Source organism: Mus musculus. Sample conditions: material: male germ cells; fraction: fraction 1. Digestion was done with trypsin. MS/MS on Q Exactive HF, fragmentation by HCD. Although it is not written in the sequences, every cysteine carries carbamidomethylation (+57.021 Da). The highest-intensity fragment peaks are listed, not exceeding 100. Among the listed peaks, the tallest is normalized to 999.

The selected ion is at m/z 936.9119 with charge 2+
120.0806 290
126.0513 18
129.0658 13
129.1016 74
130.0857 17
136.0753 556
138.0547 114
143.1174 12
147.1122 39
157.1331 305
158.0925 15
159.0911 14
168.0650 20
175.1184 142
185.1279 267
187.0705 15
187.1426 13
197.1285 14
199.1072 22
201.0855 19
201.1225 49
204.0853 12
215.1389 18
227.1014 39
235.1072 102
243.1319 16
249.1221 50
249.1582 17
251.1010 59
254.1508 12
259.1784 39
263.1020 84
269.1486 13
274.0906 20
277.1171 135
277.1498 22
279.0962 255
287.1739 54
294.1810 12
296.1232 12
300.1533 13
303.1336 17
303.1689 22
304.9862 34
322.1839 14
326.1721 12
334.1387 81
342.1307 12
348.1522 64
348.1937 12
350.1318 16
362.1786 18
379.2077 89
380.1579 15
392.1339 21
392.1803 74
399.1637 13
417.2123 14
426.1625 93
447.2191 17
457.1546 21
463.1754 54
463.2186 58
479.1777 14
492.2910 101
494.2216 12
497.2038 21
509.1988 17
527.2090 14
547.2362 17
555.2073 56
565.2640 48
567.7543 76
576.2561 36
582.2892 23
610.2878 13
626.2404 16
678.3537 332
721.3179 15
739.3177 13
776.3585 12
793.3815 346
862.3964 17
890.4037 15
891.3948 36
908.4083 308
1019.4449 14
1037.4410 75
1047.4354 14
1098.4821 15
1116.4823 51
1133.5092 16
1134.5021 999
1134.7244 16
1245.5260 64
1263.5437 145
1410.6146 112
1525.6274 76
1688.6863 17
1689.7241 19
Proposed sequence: ALYDFEPEN[Deamidated]DGELGFR (high, 99%)
Modified residues: deamidation on N9 | Chemical formula: C84H117N19O30 | Calculated mass: 1871.8214 Da | Precursor error: -6.5 ppm | Cleavages seen: 13 of 15 | From protein: Endophilin-A2 (Sh3gl1, Q62419) | Protein positions: 313-328 | Organism: Mus musculus | Observed mass: 1871.809 Da | Order not shown by the fragments: A1-L2, G11-E12
Fragment matches:
120.0806: immonium F
136.0753: immonium Y
157.1331: a2+
158.0925: y1-NH3+
175.1184: y1+
185.1279: b2+
187.0705: internal GE
199.1072: internal EP-CO
215.1389: internal EL-CO
227.1014: internal EP
235.1072: internal DF-CO
243.1319: internal EL
249.1221: internal FE-CO
251.1010: internal YD-CO
263.1020: internal DF
277.1171: internal FE
279.0962: internal YD
300.1533: internal GEL
322.1839: y2+
342.1307: internal PEN[Deamidated]
348.1937: b3+
362.1786: y3-NH3+
379.2077: y3+
392.1803: internal LYD
426.1625: internal YDF
447.2191: internal ELGF
457.1546: internal PEN[Deamidated]D
463.2186: b4+
492.2910: y4+
555.2073: internal YDFE
567.7543: y10++
582.2892: a5+
610.2878: b5+
678.3537: y6+
721.3179: b6-H2O+
776.3585: y7-NH3+
793.3815: y7+
890.4037: y8-H2O+
908.4083: y8+
1019.4449: y9-H2O+
1037.4410: y9+
1116.4823: y10-H2O+
1134.5021: y10+
1245.5260: y11-H2O+
1263.5437: y11+
1410.6146: y12+
1525.6274: y13+